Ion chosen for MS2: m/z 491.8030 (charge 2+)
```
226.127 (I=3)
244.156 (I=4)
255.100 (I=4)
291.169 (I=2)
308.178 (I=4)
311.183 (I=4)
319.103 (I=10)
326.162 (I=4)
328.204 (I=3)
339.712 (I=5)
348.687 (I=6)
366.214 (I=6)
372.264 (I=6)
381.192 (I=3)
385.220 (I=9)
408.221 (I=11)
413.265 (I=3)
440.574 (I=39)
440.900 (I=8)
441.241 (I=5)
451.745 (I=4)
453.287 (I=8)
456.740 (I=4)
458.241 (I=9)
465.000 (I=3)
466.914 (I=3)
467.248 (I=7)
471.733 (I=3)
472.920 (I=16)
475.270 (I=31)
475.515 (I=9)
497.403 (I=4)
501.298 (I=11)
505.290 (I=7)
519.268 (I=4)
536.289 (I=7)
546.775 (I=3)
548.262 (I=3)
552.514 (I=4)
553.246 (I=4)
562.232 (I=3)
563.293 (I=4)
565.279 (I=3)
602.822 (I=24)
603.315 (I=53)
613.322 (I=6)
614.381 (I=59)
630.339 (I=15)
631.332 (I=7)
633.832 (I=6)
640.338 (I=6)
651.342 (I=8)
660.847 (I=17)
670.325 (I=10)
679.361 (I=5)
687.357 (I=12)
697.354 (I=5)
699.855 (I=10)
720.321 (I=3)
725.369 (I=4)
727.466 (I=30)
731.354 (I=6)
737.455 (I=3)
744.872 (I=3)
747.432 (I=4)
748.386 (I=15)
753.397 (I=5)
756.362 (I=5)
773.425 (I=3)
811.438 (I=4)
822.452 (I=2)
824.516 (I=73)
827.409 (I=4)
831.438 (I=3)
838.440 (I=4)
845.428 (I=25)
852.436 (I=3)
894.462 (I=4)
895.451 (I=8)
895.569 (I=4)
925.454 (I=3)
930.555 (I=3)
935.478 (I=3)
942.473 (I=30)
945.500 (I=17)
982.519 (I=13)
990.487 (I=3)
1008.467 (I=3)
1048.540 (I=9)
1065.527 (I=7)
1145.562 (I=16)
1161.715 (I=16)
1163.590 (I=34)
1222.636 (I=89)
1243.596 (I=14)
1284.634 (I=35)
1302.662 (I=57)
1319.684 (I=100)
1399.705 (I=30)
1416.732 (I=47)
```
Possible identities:
1. SAPILEKPK: 90%
Elemental formula: C45H79N11O13 | Calculated mass: 981.5859 Da | Matched intensity: 13% | Bonds covered: 4 of 8 | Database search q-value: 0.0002 | Protein match: WAS/WASL-interacting protein family member 2 (WIPF2, Q8TF74) | Residues: 60-68 | Protein's organism: Homo sapiens | Residues the ladder does not order: S1-A2, E6-K9
What each peak is:
- y4, 501.298
- y5, 614.381
- y6, 727.466
- y7, 824.516

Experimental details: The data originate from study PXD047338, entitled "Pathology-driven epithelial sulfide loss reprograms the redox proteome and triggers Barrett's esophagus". The sample analysed here came from Homo sapiens. Sample conditions: material: esophageal biopsy. Peptides were produced with trypsin as the protease. Instrument = timsTOF Pro 2.